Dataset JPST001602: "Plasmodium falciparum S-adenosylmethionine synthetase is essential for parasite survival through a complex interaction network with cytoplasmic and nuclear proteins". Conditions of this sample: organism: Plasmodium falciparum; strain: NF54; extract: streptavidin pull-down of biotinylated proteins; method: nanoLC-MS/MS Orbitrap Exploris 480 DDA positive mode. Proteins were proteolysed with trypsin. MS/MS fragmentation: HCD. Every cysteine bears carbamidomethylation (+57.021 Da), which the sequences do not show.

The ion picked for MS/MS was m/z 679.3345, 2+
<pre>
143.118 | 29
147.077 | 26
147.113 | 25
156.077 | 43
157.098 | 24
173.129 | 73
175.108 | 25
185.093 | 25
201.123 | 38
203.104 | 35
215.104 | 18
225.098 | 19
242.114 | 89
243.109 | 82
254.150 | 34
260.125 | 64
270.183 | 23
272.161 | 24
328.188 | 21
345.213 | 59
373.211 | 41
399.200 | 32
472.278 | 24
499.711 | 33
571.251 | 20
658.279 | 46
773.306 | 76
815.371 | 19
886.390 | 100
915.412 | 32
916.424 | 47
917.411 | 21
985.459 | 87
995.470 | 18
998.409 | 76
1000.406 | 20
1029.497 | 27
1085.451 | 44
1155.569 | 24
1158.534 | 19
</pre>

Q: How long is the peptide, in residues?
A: Residues: 14.

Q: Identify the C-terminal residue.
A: That is histidine (H).

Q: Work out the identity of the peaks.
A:
* 156.077 = y1
* 157.098 = internal-GV
* 175.108 = a2
* 185.093 = b2-H2O
* 203.104 = b2
* 225.098 = y2-H2O
* 242.114 = b3-H2O
* 243.109 = y2
* 254.150 = internal-TGI-H2O
* 260.125 = b3
* 270.183 = internal-GIV
* 272.161 = internal-TGI
* 328.188 = internal-VLD
* 345.213 = a4
* 373.211 = b4
* 399.200 = y4
* 472.278 = b5
* 571.251 = y6
* 658.279 = y7
* 773.306 = y8
* 886.390 = y9
* 985.459 = y10
* 1155.569 = y12

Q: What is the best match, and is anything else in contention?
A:
* TTGIVLDSGDGVSH	99%

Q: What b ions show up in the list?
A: b2, b3, b4 and b5.